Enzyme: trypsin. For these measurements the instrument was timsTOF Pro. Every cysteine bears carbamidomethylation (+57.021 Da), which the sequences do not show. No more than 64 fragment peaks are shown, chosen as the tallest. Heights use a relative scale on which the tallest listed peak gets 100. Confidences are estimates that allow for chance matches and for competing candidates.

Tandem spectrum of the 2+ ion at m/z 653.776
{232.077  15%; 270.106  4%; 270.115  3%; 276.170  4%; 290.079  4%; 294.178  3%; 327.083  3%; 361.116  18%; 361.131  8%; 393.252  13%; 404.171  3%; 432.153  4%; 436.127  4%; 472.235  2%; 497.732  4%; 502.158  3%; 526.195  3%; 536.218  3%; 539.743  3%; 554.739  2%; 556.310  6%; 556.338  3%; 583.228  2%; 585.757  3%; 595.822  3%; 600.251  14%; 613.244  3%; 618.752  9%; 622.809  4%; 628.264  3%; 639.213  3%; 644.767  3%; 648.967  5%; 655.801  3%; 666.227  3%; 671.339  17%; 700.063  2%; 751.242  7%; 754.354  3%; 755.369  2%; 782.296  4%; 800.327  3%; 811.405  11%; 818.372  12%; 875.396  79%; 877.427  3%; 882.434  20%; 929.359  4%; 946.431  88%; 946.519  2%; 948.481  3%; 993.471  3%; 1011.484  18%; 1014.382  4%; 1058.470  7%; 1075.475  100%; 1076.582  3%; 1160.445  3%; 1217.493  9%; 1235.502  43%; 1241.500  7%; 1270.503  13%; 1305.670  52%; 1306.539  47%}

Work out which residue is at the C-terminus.
Lysine, K.

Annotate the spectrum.
y2 at 294.178; y3 at 393.252; y4 at 556.310; y5 at 671.339; y6 at 818.372; y7 at 875.396; y8 at 946.431; y9 at 1075.475; y10 at 1235.502; b2 at 232.077; b3 at 361.116; b4 at 432.153; b7 at 751.242; b10 at 1160.445; y2-18 at 276.170; y8-64 at 882.434; y10-18 at 1217.493; p-18^2 at 644.767; p at 1306.539; CE internal at 290.079

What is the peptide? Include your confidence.
ACEAGM(ox)DYVFK
Confidence: almost certain
Also possible: -

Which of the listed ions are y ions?
y2, y3, y4, y5, y6, y7, y8, y9 and y10.

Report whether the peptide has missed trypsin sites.
None.

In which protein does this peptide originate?
Complement C3 (GSONMT00020946001, A0A060XVF4, Oncorhynchus mykiss), residues 1526 to 1536; the same sequence is also encoded elsewhere (other genes: 6).

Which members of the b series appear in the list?
b2, b3, b4, b7 and b10.